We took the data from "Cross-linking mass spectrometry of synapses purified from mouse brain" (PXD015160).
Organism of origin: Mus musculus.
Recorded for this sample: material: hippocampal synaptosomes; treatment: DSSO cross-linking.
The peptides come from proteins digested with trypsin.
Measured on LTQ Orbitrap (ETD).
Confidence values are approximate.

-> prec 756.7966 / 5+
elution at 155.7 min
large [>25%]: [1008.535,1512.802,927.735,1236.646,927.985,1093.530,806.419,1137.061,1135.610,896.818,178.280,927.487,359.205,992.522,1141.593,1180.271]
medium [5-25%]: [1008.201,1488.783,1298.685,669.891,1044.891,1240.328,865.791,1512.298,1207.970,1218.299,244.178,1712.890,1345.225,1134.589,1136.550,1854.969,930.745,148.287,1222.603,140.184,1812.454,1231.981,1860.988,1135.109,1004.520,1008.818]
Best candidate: GSIM[+15.9949]LDREASSLPQLVEM[+15.9949]IADHQIETGLLKPDLK
Reliability: possible, 60%
Not ruled out: something else (possible, 40%)
Peak annotations: z(2) +LK = 244.178 | z(3) +D = 359.205 | z(12)²⁺ = 669.891 | z(24)³⁺ = 896.818 | z(27)³⁺ +EAS = 992.522 | c(7) = 806.419 | c(10) +EAS = 1093.530 | c(31)³⁺ = 1141.593